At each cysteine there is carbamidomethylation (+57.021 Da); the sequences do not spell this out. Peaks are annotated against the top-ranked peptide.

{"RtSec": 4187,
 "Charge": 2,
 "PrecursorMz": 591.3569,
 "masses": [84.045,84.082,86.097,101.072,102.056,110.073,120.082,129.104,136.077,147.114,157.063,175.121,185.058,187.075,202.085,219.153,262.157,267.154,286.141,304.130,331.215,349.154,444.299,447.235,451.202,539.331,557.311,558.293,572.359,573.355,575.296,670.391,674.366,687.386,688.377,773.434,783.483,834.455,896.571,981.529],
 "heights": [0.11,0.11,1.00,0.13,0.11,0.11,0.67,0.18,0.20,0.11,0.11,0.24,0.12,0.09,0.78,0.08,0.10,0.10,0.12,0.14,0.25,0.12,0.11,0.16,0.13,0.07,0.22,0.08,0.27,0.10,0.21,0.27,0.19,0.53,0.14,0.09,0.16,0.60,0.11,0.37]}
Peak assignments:
y1: 175.12
y5: 557.31
y6: 670.39
y7: 783.48
y8: 896.57
b2: 187.08
b3: 286.14
a1: 102.06
imm(E-H2O): 84.05
imm(L/I): 86.10
Plausible peptides: {"EGVLLLGEPVR": "99%"}
Mods: none; Formula: C53H92N14O16; Theoretical neutral mass: 1180.6816 Da; Explained intensity: 28%; Protein match: Haloacid dehalogenase-like hydrolase domain-containing 5 (HDHD5, Q9BXW7); Protein positions: 190-200; Protein's organism: Homo sapiens; Residues the ladder does not order: E1-G2, G7-V10

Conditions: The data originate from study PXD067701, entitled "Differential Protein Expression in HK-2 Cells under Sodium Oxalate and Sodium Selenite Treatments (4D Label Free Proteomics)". Organism: Homo sapiens. The sample: strain: HK-2; material: cells. The enzyme used for digestion was trypsin. Data were collected with HCD fragmentation on Q Exactive.